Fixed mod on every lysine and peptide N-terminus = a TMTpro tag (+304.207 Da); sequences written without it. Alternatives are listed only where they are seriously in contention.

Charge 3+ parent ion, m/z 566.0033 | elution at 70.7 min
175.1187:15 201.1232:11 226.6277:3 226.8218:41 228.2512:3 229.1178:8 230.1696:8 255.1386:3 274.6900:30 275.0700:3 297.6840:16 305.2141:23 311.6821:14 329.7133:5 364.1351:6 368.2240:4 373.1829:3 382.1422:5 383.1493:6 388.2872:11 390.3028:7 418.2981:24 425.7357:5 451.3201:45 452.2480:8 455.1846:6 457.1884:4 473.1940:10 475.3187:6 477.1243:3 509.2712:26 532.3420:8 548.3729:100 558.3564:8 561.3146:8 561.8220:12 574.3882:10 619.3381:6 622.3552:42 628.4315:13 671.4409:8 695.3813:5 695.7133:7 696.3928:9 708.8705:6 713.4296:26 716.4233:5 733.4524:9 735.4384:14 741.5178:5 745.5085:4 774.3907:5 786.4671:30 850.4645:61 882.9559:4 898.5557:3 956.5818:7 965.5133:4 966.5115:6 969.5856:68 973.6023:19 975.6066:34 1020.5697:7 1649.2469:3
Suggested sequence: M[Oxidation]GLLDIGQPK (0.99)
Modified residues: oxidation on M1; Theoretical neutral mass: 1694.9886 Da; Explained intensity: 45%; Bond coverage: 9 of 9; Precursor neutral mass: 1694.988 Da; Peptide ends: one end was not made by the enzyme
Peaks accounted for:
m/z 274.6900: y2(2+)
m/z 305.2141: whole tag
m/z 451.3201: y1
m/z 452.2480: b1
m/z 509.2712: b2
m/z 548.3729: y2
m/z 558.3564: b3-CH4SO
m/z 622.3552: b3
m/z 671.4409: b4-CH4SO
m/z 716.4233: y4-NH3
m/z 733.4524: y4
m/z 735.4384: b4
m/z 786.4671: b5-CH4SO
m/z 850.4645: b5
m/z 1020.5697: b7

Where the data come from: The digest was prepared with trypsin. What were the spectra measured on? Orbitrap Fusion Lumos.